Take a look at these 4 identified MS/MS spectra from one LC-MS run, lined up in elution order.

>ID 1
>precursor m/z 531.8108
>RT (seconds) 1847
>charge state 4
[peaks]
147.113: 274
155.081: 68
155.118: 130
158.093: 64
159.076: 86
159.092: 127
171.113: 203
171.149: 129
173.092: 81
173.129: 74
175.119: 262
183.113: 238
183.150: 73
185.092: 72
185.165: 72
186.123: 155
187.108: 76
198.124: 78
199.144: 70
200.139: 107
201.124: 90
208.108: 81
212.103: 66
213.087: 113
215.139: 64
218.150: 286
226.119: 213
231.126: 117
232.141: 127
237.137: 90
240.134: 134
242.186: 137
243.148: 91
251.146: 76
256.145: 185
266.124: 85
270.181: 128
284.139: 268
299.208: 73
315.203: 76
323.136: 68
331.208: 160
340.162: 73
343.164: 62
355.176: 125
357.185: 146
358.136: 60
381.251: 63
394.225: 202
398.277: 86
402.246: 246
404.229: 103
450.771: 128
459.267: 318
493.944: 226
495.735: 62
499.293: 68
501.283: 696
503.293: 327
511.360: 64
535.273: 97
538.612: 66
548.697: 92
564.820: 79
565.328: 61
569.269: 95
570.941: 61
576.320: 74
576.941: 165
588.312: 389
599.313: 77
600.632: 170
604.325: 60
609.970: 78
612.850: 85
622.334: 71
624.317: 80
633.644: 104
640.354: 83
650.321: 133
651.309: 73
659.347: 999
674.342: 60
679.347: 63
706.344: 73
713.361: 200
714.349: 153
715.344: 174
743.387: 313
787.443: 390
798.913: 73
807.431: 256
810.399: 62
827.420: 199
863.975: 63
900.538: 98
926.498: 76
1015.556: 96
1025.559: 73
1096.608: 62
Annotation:
175.12 y1
402.25 y3
459.27 y4
588.31 y5
659.35 y6
787.44 y7
394.23 y7(2+)
450.77 y8(2+)
1015.56 y9
564.82 y10(2+)
622.33 y11(2+)
743.39 y14(2+)
807.43 y15(2+)
863.98 y16(2+)
576.32 y16(3+)
200.14 b2
299.21 b3
398.28 b4
511.36 b5
612.85 b12(2+)
158.09 y1-NH3
798.91 y15-NH3(2+)
183.11 b2-NH3
381.25 b4-NH3
270.18 AVV internal
358.14 GAND internal
Candidate: KAVVLKGANDLDIKAEGNIR - very strong, 99%
PTMs: none
Calculated mass: 2123.2063 Da
Mass error: +3.7 ppm
Explained intensity: 35%

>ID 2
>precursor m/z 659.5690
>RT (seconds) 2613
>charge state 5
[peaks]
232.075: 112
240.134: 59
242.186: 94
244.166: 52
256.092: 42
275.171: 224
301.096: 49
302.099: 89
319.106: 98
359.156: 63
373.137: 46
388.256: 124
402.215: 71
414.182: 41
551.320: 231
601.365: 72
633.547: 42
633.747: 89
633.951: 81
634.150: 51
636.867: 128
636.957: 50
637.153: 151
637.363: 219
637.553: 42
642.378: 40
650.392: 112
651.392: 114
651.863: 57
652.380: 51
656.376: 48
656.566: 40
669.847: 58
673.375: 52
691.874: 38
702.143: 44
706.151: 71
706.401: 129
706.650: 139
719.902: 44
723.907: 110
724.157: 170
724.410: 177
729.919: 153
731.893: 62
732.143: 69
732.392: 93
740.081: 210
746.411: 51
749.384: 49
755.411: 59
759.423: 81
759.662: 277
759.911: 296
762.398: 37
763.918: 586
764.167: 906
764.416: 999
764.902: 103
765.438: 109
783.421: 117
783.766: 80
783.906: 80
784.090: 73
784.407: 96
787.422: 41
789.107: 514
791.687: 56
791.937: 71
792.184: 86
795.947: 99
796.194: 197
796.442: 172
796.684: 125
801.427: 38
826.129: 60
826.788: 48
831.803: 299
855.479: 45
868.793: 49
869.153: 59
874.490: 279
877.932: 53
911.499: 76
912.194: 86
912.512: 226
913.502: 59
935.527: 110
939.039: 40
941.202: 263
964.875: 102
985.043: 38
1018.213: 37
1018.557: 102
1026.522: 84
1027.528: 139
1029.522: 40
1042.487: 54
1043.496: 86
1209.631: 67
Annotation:
244.17 y2
601.37 y10(2+)
729.92 y12(2+)
765.44 y13(2+)
740.08 y19(3+)
789.11 y20(3+)
831.80 y21(3+)
874.49 y22(3+)
912.19 y23(3+)
941.20 y24(3+)
964.88 y25(3+)
1018.21 y26(3+)
242.19 b2
402.22 b3
673.38 b6
801.43 b7
783.42 b7-H2O
784.41 b7-NH3
301.10 C(+57.02)AS-H2O internal
319.11 C(+57.02)AS internal
Candidate: LKC(+57.02)ASLQKFGERAFKAWAVARLSQRFPK - strong, 90%
PTMs: carbamidomethylation on C3
Calculated mass: 3292.8132 Da
Mass error: -1.4 ppm
Explained intensity: 23%

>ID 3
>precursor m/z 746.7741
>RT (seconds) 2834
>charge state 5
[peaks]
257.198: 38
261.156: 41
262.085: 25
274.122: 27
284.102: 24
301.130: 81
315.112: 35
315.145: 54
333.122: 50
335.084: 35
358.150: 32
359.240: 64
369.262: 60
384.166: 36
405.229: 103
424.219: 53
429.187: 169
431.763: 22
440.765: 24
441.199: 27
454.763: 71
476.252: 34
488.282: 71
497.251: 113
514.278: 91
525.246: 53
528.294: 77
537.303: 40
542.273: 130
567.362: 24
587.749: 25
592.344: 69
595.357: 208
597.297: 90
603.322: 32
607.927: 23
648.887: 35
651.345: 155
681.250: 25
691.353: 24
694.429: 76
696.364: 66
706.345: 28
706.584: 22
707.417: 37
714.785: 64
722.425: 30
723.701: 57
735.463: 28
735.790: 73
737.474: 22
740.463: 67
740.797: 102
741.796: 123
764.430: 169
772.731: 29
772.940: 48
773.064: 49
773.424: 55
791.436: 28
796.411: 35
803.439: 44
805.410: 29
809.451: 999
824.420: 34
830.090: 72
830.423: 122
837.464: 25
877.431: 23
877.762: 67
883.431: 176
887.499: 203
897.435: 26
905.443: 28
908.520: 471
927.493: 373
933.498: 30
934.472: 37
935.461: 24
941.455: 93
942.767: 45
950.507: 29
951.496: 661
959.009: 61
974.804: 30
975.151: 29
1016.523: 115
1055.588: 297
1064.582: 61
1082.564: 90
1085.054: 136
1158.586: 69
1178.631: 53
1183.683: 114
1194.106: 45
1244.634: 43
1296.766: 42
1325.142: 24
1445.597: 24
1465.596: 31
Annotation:
359.24 y3
488.28 y4
651.35 y5
764.43 y6
927.49 y7
1055.59 y8
528.29 y8(2+)
1183.68 y9
592.34 y9(2+)
1296.77 y10
648.89 y10(2+)
722.43 y11(2+)
772.94 y12(2+)
837.46 y13(2+)
959.01 y15(2+)
1016.52 y16(2+)
1085.05 y17(2+)
723.70 y17(3+)
1158.59 y18(2+)
772.73 y18(3+)
1194.11 y19(2+)
796.41 y19(3+)
1244.63 y20(2+)
830.09 y20(3+)
883.43 y21(3+)
1082.56 b9
315.11 C(+57.02)TA-H2O internal
333.12 C(+57.02)TA internal
441.20 PEVD internal
773.06 y18(3+) iso1
830.42 y20(3+) iso1
Candidate: (+43.01)-LVRPEVDVMC(+57.02)TAFHDNEETFLKKYLYEIAR - very strong, 99%
PTMs: carbamylation on the N-terminus and carbamidomethylation on C10
Calculated mass: 3728.8331 Da
Mass error: +0.3 ppm
Explained intensity: 33%

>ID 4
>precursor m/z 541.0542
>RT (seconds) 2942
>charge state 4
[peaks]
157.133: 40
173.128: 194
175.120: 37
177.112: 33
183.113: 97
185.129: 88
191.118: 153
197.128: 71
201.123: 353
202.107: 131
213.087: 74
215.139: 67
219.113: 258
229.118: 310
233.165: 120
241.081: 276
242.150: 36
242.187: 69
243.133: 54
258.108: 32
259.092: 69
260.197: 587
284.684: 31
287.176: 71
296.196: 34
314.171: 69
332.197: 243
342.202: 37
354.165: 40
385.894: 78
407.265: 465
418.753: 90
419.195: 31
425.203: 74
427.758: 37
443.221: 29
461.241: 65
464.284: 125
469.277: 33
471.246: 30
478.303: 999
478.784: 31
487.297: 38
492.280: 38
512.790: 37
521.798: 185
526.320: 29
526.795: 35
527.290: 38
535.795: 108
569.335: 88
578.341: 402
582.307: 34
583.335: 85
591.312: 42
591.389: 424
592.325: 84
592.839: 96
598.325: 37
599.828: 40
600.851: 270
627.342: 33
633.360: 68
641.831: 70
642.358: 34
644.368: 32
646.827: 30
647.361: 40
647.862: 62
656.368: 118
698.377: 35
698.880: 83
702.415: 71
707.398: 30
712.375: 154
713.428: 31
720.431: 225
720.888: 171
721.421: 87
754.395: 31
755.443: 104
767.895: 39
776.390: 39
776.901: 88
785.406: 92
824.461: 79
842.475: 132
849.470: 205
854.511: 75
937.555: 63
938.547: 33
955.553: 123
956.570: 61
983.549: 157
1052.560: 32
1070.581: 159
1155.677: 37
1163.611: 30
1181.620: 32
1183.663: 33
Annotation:
260.20 y2
407.27 y3
478.30 y4
591.39 y5
296.20 y5(2+)
720.43 y6
849.47 y7
229.12 b2
342.20 b3
471.25 b4
627.34 b5
314.17 b5(2+)
755.44 b6
854.51 b7
427.76 b7(2+)
983.55 b8
492.28 b8(2+)
1070.58 b9
535.80 b9(2+)
1183.66 b10
656.37 b11(2+)
720.89 b12(2+)
785.41 b13(2+)
242.19 y2-H2O
702.42 y6-H2O
418.75 b7-H2O(2+)
1052.56 b9-H2O
526.80 b9-H2O(2+)
527.29 b9-NH3(2+)
583.34 b10-H2O(2+)
647.36 b11-H2O(2+)
647.86 b11-NH3(2+)
712.38 b12-NH3(2+)
776.90 b13-NH3(2+)
201.12 a2
955.55 a8
1155.68 a10
157.13 IA-CO internal
185.13 IA internal
191.12 AF-CO internal
215.14 LE-CO internal
219.11 AF internal
241.08 EE-H2O internal
242.15 LQ internal
243.13 LE internal
258.11 QE internal
259.09 EE internal
332.20 IAF internal
461.24 EIAF internal
Candidate: LDLERKVESLQEEIAFLK isolated at M+1 - strong, 90%
PTMs: none
Calculated mass: 2159.1838 Da
Explained intensity: 66%

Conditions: The analysed material came from Homo sapiens. Recorded for this sample: strain: primary adipose-derived stem cells; medium: StemPro E8 serum- and albumin-free medium; time: 24 h preconditioning; method: nanoUPLC C18 reversed phase, Q Exactive Plus, positive mode, label-free. Digestion of the proteins employed trypsin. Fragmentation used: HCD.